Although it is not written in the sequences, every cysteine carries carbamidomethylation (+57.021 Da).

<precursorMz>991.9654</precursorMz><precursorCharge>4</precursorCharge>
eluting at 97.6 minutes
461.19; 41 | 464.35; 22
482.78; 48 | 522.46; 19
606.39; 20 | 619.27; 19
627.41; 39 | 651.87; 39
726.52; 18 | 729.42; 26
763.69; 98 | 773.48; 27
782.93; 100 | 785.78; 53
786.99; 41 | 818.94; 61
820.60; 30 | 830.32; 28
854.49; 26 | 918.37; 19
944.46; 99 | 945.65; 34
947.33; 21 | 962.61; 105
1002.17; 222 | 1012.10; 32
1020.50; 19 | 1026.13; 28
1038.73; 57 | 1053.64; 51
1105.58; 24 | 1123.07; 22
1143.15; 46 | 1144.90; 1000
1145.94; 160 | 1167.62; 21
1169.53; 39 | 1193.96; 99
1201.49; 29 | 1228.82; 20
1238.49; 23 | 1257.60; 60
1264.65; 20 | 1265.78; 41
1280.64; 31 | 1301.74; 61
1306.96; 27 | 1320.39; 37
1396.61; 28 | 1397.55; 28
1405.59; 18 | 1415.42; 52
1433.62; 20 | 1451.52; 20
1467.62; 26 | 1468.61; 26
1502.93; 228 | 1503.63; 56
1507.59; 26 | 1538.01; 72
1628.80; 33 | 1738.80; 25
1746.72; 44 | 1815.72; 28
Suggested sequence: CSGTEASVVAPPPVVLLPDVETPSEEDCMFGNGKGYR
P(correct): 0.90
Close rivals: nothing close
PTMs: only the fixed ones
Elemental formula: C170H266N44O59S3
Explained intensity: 47%
Bonds covered: 8 of 36
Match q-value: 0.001
Protein: Plasminogen (PLG, P00747)
Position in protein: 454-490
Order not shown by the fragments: C1-A6, S7-V9, P11-L16, P18-D19, V20-T22, P23-C28, M29-R37
Identified fragments: y20++ 1144.90 | y27+++ 1002.17 | b10 962.61 | b16++ 782.93 | b10-H2O 944.46 | y20+++ 763.69 | y28++ 1538.01 | y18++ 1038.73 | y15 1746.72 | b28++ 1468.61 | b6 606.39

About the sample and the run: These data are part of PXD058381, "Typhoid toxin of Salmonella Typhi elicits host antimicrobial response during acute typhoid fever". Derived from Homo sapiens. Plasma immunodepleted of 14 abundant proteins (MARS-14), acetone precipitated, S-Trap trypsin digestion; nanoLC (125 min gradient, C18) on Orbitrap Elite, label-free quantification with MaxQuant. Conditions of this sample: material: blood plasma, immunodepleted of 14 abundant proteins. The digest was prepared with trypsin. Peptides were fragmented with CID and the spectra were recorded on LTQ Orbitrap Elite. Fragments were measured at unit resolution, so match them within 0.5 m/z.